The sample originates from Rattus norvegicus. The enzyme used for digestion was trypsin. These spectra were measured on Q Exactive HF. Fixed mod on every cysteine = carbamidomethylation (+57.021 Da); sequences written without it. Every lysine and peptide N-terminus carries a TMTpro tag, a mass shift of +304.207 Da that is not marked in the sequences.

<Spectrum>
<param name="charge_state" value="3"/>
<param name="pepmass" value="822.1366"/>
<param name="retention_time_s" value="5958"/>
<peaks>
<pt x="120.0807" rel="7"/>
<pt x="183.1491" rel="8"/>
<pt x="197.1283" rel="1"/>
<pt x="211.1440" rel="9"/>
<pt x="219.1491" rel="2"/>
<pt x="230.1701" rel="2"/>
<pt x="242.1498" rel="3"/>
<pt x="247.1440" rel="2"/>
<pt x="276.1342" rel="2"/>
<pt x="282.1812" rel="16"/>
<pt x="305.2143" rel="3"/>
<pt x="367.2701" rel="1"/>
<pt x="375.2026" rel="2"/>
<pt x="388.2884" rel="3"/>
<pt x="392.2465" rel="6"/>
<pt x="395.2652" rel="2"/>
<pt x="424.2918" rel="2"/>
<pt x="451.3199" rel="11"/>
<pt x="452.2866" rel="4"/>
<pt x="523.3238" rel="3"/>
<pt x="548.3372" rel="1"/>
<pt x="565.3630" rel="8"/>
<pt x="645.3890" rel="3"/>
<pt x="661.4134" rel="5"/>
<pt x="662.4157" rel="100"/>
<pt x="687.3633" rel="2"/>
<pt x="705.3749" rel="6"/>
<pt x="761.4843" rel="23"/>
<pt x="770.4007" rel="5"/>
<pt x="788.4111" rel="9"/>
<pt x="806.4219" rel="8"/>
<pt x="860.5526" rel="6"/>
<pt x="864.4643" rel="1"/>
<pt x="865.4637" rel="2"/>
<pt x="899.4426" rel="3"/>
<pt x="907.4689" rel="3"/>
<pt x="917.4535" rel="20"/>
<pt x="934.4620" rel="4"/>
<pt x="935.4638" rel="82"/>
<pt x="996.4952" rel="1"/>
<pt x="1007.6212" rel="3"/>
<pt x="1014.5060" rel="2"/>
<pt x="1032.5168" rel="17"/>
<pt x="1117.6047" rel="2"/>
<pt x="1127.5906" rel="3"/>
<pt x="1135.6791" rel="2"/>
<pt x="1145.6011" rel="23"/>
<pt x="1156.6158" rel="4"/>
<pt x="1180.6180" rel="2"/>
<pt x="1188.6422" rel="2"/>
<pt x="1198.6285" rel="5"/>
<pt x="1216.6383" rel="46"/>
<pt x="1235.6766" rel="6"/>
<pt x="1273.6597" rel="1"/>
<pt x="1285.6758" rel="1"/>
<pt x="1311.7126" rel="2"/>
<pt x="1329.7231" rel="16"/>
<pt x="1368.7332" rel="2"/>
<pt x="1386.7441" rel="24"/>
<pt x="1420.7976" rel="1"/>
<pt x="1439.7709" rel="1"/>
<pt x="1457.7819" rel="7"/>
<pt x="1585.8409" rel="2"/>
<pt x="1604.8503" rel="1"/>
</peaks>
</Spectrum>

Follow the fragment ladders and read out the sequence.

The precursor ion at m/z 822.1366 carries charge 3+, so its neutral mass is 2463.388 Da.

y fragments, read from the C-terminus, starting with one water and one proton (19.018):
y1 451.3199: +432.3021 = K(+304.21)
y2 565.3630: +114.0431 = N
y3 662.4157: +97.0527 = P
y4 761.4843: +99.0686 = V
y5 860.5526: +99.0683 = V
y6 1007.6212: +147.0686 = F
y ion 1135.6791: +128.0579 = maybe Q, or A + G; order not shown
The last y ion falls 1328.72 short of MH+, which corresponds to an unread stretch

The b ions, taken from the N-terminus, build up from a proton (1.007):
b1 392.2465: +391.2392 = S with the terminal +304.21
b ion 705.3749: +313.1284 = an unread stretch
b ion 806.4219: +101.0470 = T
b ion 935.4638: +129.0419 = E
b ion 1032.5168: +97.0530 = P
b ion 1145.6011: +113.0843 = L/I
b ion 1216.6383: +71.0372 = A
b ion 1329.7231: +113.0848 = L/I
b ion 1386.7441: +57.0210 = G
b ion 1457.7819: +71.0378 = A
b ion 1604.8503: +147.0684 = F

From these steps alone: S[313.1284]TEPLALGAFVVPNK. L = Leu or Ile.

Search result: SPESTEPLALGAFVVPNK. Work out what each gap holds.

313.1284: PES, 313.127 by calculation
The whole peptide comes to 2463.387 Da, against 2463.388 measured.

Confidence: 0.99
Assignments: 120.0807 [imm(F)]; 183.1491 [PL-CO internal]; 197.1283 [VP internal]; 211.1440 [PL internal]; 219.1491 [FV-CO internal]; 242.1498 [ALG internal]; 247.1440 [FV internal]; 276.1342 [GAF internal]; 282.1812 [PLA internal]; 305.2143 [cleaved tag]; 375.2026 [GAFV internal]; 392.2465 [b1]; 395.2652 [PLAL internal]; 451.3199 [y1]; 452.2866 [PLALG internal]; 523.3238 [PLALGA internal]; 548.3372 [y2-NH3]; 565.3630 [y2]; 645.3890 [y3-NH3]; 662.4157 [y3]; 687.3633 [b4-H2O]; 705.3749 [b4]; 761.4843 [y4]; 788.4111 [b5-H2O]; 806.4219 [b5]; 860.5526 [y5]; 907.4689 [a6]; 917.4535 [b6-H2O]; 935.4638 [b6]; 1007.6212 [y6]; 1014.5060 [b7-H2O]; 1032.5168 [b7]; 1117.6047 [a8]; 1127.5906 [b8-H2O]; 1135.6791 [y8]; 1145.6011 [b8]; 1188.6422 [a9]; 1198.6285 [b9-H2O]; 1216.6383 [b9]; 1311.7126 [b10-H2O]; 1329.7231 [b10]; 1368.7332 [b11-H2O]; 1386.7441 [b11]; 1439.7709 [b12-H2O]; 1457.7819 [b12]; 1604.8503 [b13]